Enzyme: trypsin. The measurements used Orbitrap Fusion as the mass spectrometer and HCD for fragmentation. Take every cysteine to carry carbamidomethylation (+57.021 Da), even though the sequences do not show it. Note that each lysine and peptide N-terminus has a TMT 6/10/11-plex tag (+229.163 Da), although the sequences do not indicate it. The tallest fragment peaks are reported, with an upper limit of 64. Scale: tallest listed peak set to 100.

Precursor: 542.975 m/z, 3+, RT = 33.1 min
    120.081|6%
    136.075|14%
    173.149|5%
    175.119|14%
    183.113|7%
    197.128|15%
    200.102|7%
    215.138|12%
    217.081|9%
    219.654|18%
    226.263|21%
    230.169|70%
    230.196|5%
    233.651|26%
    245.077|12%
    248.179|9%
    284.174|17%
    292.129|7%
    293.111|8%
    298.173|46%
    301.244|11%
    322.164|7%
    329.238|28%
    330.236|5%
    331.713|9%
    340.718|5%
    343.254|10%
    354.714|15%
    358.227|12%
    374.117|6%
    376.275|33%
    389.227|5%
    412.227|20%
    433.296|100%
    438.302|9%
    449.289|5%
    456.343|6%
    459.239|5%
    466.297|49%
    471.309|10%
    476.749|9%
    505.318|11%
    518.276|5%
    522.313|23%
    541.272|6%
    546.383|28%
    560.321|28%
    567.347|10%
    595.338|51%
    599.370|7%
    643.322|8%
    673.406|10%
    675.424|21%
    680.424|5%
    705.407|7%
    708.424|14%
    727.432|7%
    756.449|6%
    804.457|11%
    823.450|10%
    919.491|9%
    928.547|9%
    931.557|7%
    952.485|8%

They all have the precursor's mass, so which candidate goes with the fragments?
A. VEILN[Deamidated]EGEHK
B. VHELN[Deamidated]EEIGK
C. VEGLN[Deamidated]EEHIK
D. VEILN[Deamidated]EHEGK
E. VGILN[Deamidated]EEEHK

Answer: B
Matched b and y ions: 2 for A, 18 for B, 2 for C, 3 for D and 2 for E.

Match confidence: almost certain
Assigned peaks:
y2	433.30
whole tag	230.17
b3	595.34
b2	466.30
b3(2+)	298.17
y1	376.28
b1	329.24
y3	546.38
b2(2+)	233.65
y4	675.42
b5(2+)	412.23
b4(2+)	354.71
b4	708.42
internal N[Deamidated]E	245.08
a1	301.24
y5	804.46
a3	567.35
b5	823.45
internal N[Deamidated]E-CO	217.08
a2	438.30
y6	919.49
b6(2+)	476.75
b6	952.49
b7(2+)	541.27
internal N[Deamidated]EE	374.12
a4	680.42